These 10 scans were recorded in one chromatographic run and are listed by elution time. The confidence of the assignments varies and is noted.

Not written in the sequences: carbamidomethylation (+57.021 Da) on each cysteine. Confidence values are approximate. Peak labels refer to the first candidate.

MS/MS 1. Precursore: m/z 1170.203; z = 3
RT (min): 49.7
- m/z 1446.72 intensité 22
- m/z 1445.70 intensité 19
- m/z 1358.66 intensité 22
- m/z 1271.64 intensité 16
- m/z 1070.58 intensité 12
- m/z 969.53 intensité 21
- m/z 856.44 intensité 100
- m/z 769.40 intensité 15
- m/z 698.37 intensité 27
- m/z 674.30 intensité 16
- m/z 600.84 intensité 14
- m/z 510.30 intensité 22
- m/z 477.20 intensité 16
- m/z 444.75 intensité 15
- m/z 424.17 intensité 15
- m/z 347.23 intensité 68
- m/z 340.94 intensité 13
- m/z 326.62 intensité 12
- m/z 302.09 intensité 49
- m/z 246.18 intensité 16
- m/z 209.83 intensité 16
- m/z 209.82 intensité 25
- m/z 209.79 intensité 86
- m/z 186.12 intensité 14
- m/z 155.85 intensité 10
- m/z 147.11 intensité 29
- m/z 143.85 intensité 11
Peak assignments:
y1: 147.11
y2: 246.18
y3: 347.23
y4: 510.30
y6: 698.37
y7: 769.40
y8: 856.44
y9: 969.53
y10: 1070.58
y12: 1271.64
y13: 1358.66
y14: 1445.70
b7: 674.30
Proposed peptide: VSNSASQSSNSSSSSSTSSSSQSSSNTLSASTYTVK selected as M+2
P(correct): 80%
Could also be: VSNSASQSSN[+0.9840]SSSSSSTSSSSQSSSNTLSASTYTVK selected as M+1, probability 5%

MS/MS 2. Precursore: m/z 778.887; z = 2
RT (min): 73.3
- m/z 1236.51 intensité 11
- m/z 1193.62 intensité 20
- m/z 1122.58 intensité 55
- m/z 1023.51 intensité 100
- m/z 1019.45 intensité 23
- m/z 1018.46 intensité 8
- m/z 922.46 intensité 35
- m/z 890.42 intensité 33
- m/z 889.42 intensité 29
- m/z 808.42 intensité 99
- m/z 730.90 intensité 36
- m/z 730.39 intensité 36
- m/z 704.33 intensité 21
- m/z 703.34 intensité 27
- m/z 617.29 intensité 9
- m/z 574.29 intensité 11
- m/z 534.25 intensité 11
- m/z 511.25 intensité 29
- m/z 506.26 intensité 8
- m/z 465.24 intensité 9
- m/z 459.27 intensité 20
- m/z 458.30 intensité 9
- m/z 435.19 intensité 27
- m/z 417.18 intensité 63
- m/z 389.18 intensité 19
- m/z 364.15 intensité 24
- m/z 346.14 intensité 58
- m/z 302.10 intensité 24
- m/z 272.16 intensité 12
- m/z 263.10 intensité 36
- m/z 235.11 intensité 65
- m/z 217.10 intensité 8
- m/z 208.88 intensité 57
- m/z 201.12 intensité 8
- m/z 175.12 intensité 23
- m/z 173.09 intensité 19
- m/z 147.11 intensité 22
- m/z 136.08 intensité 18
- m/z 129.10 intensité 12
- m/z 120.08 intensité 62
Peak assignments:
y1: 147.11
y4: 511.25
y7: 808.42
y8: 922.46
y9: 1023.51
y10: 1122.58
y11: 1193.62
b2: 263.10
b3: 364.15
b4: 435.19
b5: 534.25
y1-H2O: 129.10
b3-H2O: 346.14
b4-H2O: 417.18
b6-H2O: 617.29
a2: 235.11
a5: 506.26
internal-TA: 173.09
internal-VT: 201.12
internal-TAV: 272.16
imm F: 120.08
imm Y: 136.08
Proposed peptide: N[+0.9840]FTAVTNPTVNSYK
P(correct): 99%
Could also be: none
Bonds covered: 8 of 13

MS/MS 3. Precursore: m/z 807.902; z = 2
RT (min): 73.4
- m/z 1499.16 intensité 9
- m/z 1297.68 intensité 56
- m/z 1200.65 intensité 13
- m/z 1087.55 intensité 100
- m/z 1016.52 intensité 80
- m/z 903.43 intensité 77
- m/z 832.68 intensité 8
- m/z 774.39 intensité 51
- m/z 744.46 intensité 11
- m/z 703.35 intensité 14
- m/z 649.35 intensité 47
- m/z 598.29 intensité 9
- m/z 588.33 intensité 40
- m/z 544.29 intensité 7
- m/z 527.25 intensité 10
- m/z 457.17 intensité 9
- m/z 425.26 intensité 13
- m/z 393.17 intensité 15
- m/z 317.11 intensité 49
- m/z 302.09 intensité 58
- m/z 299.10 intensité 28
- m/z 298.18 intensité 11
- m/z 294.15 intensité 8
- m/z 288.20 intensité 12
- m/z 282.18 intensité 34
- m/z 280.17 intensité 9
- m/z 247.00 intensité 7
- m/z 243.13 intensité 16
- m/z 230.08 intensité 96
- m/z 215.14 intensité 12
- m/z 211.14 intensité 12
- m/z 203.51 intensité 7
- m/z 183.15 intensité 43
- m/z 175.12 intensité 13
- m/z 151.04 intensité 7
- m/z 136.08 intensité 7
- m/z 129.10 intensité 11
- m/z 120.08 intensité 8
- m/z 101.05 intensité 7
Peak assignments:
y1: 175.12
y2: 288.20
y3: 425.26
y4: 588.33
y5: 703.35
y6: 774.39
y7: 903.43
y8: 1016.52
y9: 1087.55
y9++: 544.29
y10: 1200.65
y11: 1297.68
y11++: 649.35
b2: 230.08
b3: 317.11
b5: 527.25
b6: 598.29
b3-H2O: 299.10
internal-PI-CO: 183.15
internal-PI: 211.14
internal-LE-CO: 215.14
internal-LE: 243.13
internal-SPI-H2O: 280.17
internal-PIA: 282.18
internal-SPI: 298.18
imm Y: 136.08
Proposed peptide: NDSPIALEADYHLR selected as M+1
P(correct): 99%
Could also be: none
Bonds covered: 12 of 13

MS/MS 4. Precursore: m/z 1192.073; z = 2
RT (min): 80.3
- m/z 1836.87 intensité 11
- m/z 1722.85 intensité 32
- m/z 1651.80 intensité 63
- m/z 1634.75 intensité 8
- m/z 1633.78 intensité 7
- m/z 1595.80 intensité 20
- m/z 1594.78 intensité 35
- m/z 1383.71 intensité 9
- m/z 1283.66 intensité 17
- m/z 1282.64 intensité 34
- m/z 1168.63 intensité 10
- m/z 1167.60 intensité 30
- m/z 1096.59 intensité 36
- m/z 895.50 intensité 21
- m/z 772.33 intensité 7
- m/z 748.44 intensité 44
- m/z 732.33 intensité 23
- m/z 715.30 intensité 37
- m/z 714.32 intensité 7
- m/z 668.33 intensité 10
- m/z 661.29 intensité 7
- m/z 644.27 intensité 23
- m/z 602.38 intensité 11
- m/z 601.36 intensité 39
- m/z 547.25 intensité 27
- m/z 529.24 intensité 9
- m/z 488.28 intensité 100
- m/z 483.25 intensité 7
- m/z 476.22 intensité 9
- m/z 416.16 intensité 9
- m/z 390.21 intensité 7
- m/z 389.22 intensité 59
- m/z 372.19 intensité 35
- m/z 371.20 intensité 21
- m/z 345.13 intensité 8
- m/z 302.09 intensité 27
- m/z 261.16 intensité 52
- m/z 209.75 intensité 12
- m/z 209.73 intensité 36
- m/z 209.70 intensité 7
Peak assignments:
y2: 261.16
y3: 389.22
y4: 488.28
y5: 601.36
y6: 748.44
y7: 895.50
y10: 1167.60
y11: 1282.64
y12: 1383.71
y14: 1594.78
y15: 1651.80
y16: 1722.85
y17: 1836.87
b5: 476.22
b6: 547.25
b7: 661.29
b8: 732.33
y3-H2O: 371.20
y3-NH3: 372.19
y15-H2O: 1633.78
y15-NH3: 1634.75
b6-CH4SO: 483.25
b6-H2O: 529.24
b7-NH3: 644.27
b8-CH4SO: 668.33
b8-H2O: 714.32
b8-NH3: 715.30
b9-NH3: 772.33
Proposed peptide: GALSM[+15.9949]ANAGPNTN[+0.9840]GSQFFIVQNK
P(correct): 98%
Could also be: none
Bonds covered: 14 of 22

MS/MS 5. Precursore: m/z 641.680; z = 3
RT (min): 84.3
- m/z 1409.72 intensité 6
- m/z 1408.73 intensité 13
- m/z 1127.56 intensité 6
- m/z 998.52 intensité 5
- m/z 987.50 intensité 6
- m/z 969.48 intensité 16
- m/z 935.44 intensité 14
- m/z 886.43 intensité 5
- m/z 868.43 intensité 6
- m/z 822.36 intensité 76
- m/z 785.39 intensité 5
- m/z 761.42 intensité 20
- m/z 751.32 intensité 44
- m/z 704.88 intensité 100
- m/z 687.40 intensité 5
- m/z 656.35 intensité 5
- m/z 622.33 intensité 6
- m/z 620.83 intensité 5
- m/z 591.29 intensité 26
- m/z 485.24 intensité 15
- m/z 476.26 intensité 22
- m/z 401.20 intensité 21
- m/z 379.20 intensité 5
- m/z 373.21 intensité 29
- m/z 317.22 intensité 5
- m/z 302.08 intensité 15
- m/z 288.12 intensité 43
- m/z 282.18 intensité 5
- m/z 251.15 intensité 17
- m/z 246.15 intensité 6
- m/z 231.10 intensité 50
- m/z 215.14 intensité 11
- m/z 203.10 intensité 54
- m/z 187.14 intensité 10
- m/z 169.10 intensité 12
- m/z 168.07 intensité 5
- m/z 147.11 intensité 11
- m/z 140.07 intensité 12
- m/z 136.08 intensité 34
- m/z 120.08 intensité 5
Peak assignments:
y1: 147.11
y3: 317.22
y7: 687.40
y10: 998.52
y11: 1127.56
y12++: 620.83
y13++: 656.35
y14: 1408.73
y14++: 704.88
y15++: 761.42
b2: 231.10
b3: 288.12
b4: 401.20
a2: 203.10
a4: 373.21
internal-PA: 169.10
internal-IPA: 282.18
Proposed peptide: TEGIIPALESSHAVAEAVK selected as M+1
P(correct): 99%
Could also be: none
Bonds covered: 11 of 18

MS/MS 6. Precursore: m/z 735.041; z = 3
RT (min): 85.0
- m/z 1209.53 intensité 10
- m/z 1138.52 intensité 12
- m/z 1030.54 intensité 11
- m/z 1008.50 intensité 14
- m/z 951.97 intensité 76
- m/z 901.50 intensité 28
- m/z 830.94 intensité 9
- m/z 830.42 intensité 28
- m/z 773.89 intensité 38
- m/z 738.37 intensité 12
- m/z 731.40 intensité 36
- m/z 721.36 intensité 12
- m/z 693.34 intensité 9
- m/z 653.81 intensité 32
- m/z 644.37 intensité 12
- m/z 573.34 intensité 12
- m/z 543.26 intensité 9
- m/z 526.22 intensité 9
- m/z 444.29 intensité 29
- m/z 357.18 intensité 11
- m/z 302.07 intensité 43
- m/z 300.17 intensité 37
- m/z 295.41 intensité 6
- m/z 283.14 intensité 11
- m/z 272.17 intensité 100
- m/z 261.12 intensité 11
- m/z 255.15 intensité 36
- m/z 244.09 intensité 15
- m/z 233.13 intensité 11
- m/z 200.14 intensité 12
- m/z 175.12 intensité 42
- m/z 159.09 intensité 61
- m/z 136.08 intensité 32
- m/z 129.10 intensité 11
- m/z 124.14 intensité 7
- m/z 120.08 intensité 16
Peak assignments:
y1: 175.12
y4: 444.29
y5: 573.34
y6: 644.37
y7: 731.40
y9: 901.50
y10: 1030.54
y14++: 738.37
y15++: 773.89
y16++: 830.42
y18++: 951.97
y19++: 1008.50
b2: 300.17
b4: 543.26
b4-NH3: 526.22
a2: 272.17
internal-NE: 244.09
internal-LNE: 357.18
imm W: 159.09
Proposed peptide: WLNELASDDKEGLSAEGVIR selected as M+1
P(correct): 99%
Could also be: none
Bonds covered: 12 of 19

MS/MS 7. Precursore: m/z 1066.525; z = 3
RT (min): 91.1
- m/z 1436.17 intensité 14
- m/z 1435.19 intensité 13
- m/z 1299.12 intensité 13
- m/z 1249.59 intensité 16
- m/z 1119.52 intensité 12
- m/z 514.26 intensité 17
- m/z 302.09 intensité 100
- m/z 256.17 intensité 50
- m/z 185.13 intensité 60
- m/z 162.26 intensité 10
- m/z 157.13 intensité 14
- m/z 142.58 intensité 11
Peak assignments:
y21++: 1119.52
y23++: 1249.59
y24++: 1299.12
y28++: 1435.19
b2: 185.13
b3: 256.17
a2: 157.13
Proposed peptide: ALAAGGSAVM[+15.9949]LGSMLAGTDEAPGETEIYQGRR selected as M+2
P(correct): 50%
Could also be: ALAAGGSAVMLGSM[+15.9949]LAGTDEAPGETEIYQGRR selected as M+2, probability 10%

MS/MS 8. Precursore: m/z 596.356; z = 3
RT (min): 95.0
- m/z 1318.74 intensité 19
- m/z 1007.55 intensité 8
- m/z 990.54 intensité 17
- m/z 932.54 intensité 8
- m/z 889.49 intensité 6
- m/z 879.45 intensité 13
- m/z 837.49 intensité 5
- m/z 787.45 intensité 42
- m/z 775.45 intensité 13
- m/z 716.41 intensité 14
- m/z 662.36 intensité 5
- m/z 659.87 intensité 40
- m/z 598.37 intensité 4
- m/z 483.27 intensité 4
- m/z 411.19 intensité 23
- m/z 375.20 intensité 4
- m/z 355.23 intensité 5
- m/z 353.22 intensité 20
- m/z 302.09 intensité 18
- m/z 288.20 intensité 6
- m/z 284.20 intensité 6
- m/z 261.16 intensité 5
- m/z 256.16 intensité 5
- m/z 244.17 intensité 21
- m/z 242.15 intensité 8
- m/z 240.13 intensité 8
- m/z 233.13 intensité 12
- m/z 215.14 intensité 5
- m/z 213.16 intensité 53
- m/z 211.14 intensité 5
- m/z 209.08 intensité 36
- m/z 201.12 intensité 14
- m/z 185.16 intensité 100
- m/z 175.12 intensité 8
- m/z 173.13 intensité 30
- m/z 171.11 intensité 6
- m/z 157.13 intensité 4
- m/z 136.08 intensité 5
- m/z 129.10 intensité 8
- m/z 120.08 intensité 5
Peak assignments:
y3: 261.16
y4: 375.20
y8: 879.45
y9: 1007.55
y12: 1318.74
y12++: 659.87
y15++: 787.45
b2: 213.16
b3: 284.20
b4: 355.23
y1-H2O: 129.10
y9-NH3: 990.54
a2: 185.16
internal-VA: 171.11
internal-LP: 211.14
internal-TI: 215.14
internal-VAA: 242.15
internal-AAL: 256.16
internal-AALP: 353.22
imm Y: 136.08
Proposed peptide: IVAALPTIKYIVENGGK selected as M+1
P(correct): 99%
Could also be: none
Bonds covered: 8 of 16

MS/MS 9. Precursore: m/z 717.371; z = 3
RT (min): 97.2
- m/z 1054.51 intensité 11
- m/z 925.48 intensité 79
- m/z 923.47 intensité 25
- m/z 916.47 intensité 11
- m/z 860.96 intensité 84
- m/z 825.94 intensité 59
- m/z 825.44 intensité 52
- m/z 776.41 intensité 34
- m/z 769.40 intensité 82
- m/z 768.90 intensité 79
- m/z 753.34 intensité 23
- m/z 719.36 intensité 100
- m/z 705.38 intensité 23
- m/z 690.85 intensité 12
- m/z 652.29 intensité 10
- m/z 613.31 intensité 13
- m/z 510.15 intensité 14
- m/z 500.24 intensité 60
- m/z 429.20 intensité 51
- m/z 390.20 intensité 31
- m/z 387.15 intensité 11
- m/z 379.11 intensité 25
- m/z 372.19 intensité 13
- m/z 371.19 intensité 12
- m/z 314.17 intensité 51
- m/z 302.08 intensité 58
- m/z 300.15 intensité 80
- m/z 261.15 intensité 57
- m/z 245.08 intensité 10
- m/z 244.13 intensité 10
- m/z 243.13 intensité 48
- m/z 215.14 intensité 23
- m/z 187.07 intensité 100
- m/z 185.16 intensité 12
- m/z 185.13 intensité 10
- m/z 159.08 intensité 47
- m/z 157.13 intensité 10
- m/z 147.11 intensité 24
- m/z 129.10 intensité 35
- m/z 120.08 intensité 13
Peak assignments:
y1: 147.11
y2: 261.15
y3: 390.20
y5: 652.29
y6: 753.34
y11++: 690.85
y12++: 719.36
y13++: 768.90
y14++: 825.44
y15++: 860.96
y16++: 925.48
b2: 187.07
b3: 300.15
b4: 429.20
b5: 500.24
b6: 613.31
b8: 769.40
y1-H2O: 129.10
y2-NH3: 244.13
y3-H2O: 372.19
y16-H2O++: 916.47
a2: 159.08
internal-AL-CO: 157.13
internal-AL: 185.13
internal-LE-CO: 215.14
internal-LE: 243.13
internal-DE: 245.08
internal-ALE: 314.17
imm F: 120.08
y14++ isotope: 825.94
Proposed peptide: DALEAIVGRPQFVTFDENK selected as M+1
P(correct): 99%
Could also be: none
Bonds covered: 12 of 18

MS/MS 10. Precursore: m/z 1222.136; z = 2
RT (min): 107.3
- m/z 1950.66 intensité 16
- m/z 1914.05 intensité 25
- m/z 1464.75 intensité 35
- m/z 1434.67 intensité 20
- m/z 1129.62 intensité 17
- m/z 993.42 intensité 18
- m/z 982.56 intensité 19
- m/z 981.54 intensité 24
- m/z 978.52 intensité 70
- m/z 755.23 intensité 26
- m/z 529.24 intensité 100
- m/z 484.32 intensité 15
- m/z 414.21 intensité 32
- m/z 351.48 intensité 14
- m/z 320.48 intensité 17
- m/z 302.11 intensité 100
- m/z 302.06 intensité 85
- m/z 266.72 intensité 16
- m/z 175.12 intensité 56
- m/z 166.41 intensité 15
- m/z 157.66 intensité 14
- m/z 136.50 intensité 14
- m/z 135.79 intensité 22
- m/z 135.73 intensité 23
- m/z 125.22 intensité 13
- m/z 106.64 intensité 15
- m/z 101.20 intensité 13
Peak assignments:
y1: 175.12
y8: 978.52
y17: 1914.05
b4: 414.21
b5: 529.24
b14: 1464.75
Proposed peptide: ARADDMPIGVLPIDSIYTPIER selected as M+1
P(correct): 60%
Could also be: none

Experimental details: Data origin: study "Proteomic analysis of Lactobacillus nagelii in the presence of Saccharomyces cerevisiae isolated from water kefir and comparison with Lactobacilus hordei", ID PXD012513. Conditions of this sample: organism: Liquorilactobacillus hordei; strain: TMW 1.1822; material: whole culture cells; treatment: none (single culture); time: 10 hour; medium: water kefir medium. The enzyme used for digestion was trypsin. MS2 spectra: HCD, acquired on Q Exactive HF.